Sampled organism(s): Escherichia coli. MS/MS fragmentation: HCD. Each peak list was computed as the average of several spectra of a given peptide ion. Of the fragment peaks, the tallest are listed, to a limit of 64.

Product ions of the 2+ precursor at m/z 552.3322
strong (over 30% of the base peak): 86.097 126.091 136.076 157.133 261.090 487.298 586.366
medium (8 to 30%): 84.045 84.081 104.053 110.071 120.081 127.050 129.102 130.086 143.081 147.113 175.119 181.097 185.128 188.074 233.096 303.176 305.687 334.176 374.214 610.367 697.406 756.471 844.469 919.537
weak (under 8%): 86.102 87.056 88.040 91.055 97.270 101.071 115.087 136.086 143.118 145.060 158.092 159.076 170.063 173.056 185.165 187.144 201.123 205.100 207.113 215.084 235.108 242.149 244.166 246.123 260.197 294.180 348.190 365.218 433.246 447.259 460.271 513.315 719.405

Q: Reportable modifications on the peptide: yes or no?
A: Yes, the peptide bears acetylation on K4.

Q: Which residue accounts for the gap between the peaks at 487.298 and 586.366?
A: The gap comes to 99.068. The residue that fits is valine (V), residue mass 99.068.

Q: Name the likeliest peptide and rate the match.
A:
  ALYK[+42.0106]VLAQR [99%]

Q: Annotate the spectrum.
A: 86.097 (imm(L/I)) | 136.076 (imm(Y)) | 586.366 (y5) | 157.133 (a2) | 487.298 (y4) | 126.091 (imm(K(ac)-NH3)) | 374.214 (y3) | 175.119 (y1) | 756.471 (y6) | 185.128 (b2) | 334.176 (internal YK[+42.0106]) | 919.537 (y7) | 303.176 (y2) | 84.045 (imm(Q-NH3)) | 101.071 (imm(Q)) | 143.118 (imm(K(ac))) | 433.246 (internal YK[+42.0106]V) | 447.259 (internal LYK[+42.0106]) | 348.190 (b3) | 460.271 (y7++) | 158.092 (y1-NH3)

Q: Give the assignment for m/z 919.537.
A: Assignment for m/z 919.537: y7, i.e. the last 7 residues (YKVLAQR), charge 1+.

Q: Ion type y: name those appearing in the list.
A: y1, y2, y3, y4, y5, y6 and y7.

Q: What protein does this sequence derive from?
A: Formyltetrahydrofolate deformylase (purU, P37051), residues 261 to 269.